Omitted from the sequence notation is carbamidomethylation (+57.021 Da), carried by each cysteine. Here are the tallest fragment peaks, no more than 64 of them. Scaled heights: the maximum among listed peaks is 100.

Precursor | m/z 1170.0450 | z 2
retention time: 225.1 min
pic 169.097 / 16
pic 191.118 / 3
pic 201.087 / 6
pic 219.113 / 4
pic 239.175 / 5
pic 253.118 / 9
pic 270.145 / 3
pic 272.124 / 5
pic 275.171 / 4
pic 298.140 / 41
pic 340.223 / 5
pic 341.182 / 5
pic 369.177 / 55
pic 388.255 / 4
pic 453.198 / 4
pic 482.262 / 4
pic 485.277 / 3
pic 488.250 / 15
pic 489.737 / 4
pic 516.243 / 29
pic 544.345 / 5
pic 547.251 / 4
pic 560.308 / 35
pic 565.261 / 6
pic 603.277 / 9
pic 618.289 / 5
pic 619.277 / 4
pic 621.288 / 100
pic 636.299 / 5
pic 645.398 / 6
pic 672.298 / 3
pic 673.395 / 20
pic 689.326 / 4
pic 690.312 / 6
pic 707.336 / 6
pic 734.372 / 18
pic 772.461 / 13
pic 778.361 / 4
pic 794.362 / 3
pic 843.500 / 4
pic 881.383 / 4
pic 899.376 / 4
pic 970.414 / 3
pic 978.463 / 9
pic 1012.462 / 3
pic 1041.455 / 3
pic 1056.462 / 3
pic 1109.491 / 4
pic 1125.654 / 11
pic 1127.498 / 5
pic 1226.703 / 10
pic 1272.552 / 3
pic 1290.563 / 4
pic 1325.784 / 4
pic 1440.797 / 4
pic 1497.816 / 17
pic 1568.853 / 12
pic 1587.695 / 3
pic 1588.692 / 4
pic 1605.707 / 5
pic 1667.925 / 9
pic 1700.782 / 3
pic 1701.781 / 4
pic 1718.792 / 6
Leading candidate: SYSNLAASFDAYSEVIPAEAFS
Match confidence: near certain
Chemical formula: C106H151N23O37; Theoretical neutral mass: 2338.0641 Da; Matched intensity: 57%; Bond coverage: 11 of 21; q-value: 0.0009; Order not fixed by the main ion series: S1-L5, F9-D10, S13-V15, P17-A18, E19-A20, F21-S22
Matched peaks: 621.288 -> y6, 369.177 -> PAEA internal, 298.140 -> PAE internal, 516.243 -> PAEAF internal, 734.372 -> y7, 603.277 -> y6-H2O, 253.118 -> y2, 565.261 -> b5, 1718.792 -> b16, 707.336 -> b7, 690.312 -> b7-NH3, 1605.707 -> b15, 272.124 -> AEA internal, 618.289 -> b6-H2O, 1127.498 -> b11, 636.299 -> b6, 1290.563 -> b12, 1701.781 -> b16-H2O iso1, 689.326 -> b7-H2O, 619.277 -> b6-NH3, 547.251 -> b5-H2O, 1109.491 -> b11-H2O, 1588.692 -> b15-NH3, 453.198 -> y4, 1272.552 -> b12-H2O, 794.362 -> b8, 1700.782 -> b16-H2O, 1587.695 -> b15-H2O, 1056.462 -> b10

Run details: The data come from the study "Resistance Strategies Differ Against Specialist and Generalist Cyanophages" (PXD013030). The sample: organism: Synechococcus; treatment: cyanophage infection. The digesting enzyme was trypsin. The instrument was Q Exactive, and the fragmentation method was HCD.